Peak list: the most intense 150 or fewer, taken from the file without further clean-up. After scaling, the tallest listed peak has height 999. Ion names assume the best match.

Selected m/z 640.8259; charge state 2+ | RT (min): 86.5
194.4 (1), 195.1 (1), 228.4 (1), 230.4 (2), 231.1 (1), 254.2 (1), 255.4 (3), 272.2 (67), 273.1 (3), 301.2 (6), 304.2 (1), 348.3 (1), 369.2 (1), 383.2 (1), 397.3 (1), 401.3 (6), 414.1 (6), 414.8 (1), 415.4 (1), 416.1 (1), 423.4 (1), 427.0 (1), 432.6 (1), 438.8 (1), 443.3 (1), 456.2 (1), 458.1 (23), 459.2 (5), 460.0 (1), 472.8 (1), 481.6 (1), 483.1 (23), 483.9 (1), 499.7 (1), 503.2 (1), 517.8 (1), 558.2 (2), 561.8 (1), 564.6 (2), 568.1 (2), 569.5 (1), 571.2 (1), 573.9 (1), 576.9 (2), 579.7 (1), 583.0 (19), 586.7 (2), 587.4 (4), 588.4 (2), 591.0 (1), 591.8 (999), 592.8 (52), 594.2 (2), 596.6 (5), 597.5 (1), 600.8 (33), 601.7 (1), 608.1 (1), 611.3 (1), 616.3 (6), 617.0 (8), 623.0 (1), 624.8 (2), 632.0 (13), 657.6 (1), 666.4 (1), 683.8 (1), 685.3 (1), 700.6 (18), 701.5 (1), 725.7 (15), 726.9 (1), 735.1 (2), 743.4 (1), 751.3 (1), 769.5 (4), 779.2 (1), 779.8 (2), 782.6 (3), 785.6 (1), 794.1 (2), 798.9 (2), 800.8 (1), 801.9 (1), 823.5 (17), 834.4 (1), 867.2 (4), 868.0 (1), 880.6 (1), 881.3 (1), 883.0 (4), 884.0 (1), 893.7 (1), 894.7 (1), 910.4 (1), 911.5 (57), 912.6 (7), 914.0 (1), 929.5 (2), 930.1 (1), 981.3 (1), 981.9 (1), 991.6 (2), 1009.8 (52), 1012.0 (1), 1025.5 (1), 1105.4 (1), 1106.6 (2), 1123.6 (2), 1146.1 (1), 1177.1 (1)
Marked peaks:
* 591.8 = prec-H3PO4++
* 272.2 = y2
* 911.5 = b7-H3PO4
* 1009.8 = b7
* 483.1 = b3-H3PO4
* 458.1 = y4
* 912.6 = b7-H3PO4 iso1
* 459.2 = y4 iso1
* 483.9 = b3-H3PO4 iso1
Top hit: (+229.16)-AIS(+79.97)LEGEPR
P(correct): 0.90
Runners-up: none in contention
PTMs: a TMT 6/10/11-plex tag on the N-terminus and phosphorylation on S3
Elemental formula: C49[13C]4H91N13[15N]O20P
Theoretical neutral mass: 1279.6376 Da
Mass error: -0.3 ppm
Backbone bonds with an ion: 2 of 8
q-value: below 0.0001
From protein: Disks large homolog 2 (Dlg2, Q91XM9)
Position in protein: 412-420
Observed mass: 1279.637 Da
Order not shown by the fragments: A1-E5, G6-E7, P8-R9

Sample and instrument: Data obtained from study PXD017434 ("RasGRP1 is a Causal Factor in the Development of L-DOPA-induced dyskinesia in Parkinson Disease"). organism=Mus musculus. The study asks how striatal RasGRP1 contributes to L-DOPA-induced dyskinesia in a 6-hydroxydopamine lesioned mouse model of Parkinson disease. Striatum from wild type and RasGRP1 knockout mice treated with L-DOPA was analysed by TMT-labelled phosphoproteomics, with both genotypes multiplexed in each plex. Proteolysis was carried out with trypsin. The mass spectrometer used was Orbitrap Fusion, with CID as the fragmentation method. MS2 resolution: low (0.5 m/z tolerance).